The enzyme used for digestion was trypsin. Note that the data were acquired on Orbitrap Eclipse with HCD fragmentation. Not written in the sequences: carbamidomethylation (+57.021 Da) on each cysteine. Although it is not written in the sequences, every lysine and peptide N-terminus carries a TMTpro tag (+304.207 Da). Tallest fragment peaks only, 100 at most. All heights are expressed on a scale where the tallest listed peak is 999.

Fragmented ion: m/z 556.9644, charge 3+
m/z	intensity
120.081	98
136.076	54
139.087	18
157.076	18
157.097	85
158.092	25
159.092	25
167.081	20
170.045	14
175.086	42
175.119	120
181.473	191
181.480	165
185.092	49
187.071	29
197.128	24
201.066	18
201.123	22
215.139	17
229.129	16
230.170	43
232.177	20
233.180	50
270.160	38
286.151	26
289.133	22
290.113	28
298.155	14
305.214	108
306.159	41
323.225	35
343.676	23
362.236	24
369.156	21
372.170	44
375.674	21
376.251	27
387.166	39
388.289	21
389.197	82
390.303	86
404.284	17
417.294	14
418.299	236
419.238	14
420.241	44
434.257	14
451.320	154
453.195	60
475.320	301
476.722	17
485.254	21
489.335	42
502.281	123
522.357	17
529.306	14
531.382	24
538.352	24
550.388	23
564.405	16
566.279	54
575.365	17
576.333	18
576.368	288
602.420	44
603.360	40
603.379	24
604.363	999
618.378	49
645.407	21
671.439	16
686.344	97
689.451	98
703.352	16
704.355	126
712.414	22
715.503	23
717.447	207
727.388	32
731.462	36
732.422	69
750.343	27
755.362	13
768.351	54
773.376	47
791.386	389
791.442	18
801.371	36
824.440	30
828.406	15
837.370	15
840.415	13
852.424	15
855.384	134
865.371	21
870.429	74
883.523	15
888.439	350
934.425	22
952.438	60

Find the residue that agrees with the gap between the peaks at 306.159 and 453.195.
The step is 147.036; methionine (M) with oxidation has residue mass 147.035 and matches it.

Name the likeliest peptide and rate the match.
1. LGELPSW[Oxidation]IM[Oxidation]MR - firm

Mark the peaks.
175.119 → y1
306.159 → y2
453.195 → y3
566.279 → y4
768.351 → y5
855.384 → y6
952.438 → y7
476.722 → y7^2+
418.299 → b1
475.320 → b2
604.363 → b3
717.447 → b4
158.092 → y1-NH3
289.133 → y2-NH3
389.197 → y3-CH4SO
502.281 → y4-CH4SO
704.355 → y5-CH4SO
791.386 → y6-CH4SO
837.370 → y6-H2O
888.439 → y7-CH4SO
934.425 → y7-H2O
883.523 → b6-H2O
390.303 → a1
576.368 → a3
689.451 → a4
157.097 → internal PS-CO
167.081 → internal PS-H2O
185.092 → internal PS
187.071 → internal GE
290.113 → internal SW[Oxidation]
369.156 → internal PSW[Oxidation]-H2O
387.166 → internal PSW[Oxidation]
159.092 → imm(W)
305.214 → tag ion

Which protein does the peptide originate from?
ATP synthase F(0) complex subunit f, mitochondrial (Atp5mf, P56135, Mus musculus), residues 17 to 27.

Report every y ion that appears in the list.
y1, y2, y3, y4, y5, y6 and y7.